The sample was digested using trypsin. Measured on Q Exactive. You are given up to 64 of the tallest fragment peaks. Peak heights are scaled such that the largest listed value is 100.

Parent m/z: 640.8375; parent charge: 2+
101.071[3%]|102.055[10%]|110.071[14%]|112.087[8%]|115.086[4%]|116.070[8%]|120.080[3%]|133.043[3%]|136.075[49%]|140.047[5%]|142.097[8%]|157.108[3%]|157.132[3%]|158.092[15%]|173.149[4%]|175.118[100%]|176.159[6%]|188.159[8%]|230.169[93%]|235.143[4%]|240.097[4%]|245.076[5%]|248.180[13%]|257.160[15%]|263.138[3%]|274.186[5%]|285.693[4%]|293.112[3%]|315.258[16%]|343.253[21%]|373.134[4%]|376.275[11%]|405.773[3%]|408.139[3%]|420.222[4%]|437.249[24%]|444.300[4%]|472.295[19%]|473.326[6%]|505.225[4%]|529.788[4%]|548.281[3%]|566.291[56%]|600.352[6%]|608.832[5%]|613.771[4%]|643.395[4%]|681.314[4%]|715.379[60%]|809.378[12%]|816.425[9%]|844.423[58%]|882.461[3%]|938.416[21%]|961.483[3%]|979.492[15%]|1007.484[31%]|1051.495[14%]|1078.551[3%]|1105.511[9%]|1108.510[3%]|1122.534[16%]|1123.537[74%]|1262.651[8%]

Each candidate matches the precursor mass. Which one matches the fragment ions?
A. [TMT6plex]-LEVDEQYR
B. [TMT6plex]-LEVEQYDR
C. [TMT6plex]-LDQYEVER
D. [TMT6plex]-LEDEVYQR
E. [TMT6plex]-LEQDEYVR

E
b and y ions matched: 5 for A, 5 for B, 3 for C, 5 for D and 13 for E.

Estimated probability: 99%
Marked peaks: y1 = 175.118, y2 = 274.186, y3 = 437.249, y4 = 566.291, y5 = 681.314, y6 = 809.378, y7 = 938.416, b1 = 343.253, b2 = 472.295, b3 = 600.352, b4 = 715.379, b5 = 844.423, b6 = 1007.484, y1-H2O = 157.108, y1-NH3 = 158.092, y2-NH3 = 257.160, y3-NH3 = 420.222, y4-H2O = 548.281, a1 = 315.258, a2 = 444.300, a5 = 816.425, a6 = 979.492, internal-YV-CO = 235.143, internal-DE = 245.076, internal-YV = 263.138, internal-EY = 293.112, internal-EQD = 373.134, internal-DEY = 408.139, imm. Q = 101.071, imm. E = 102.055, imm. R-NH3 = 112.087, imm. Y = 136.075, whole tag = 230.169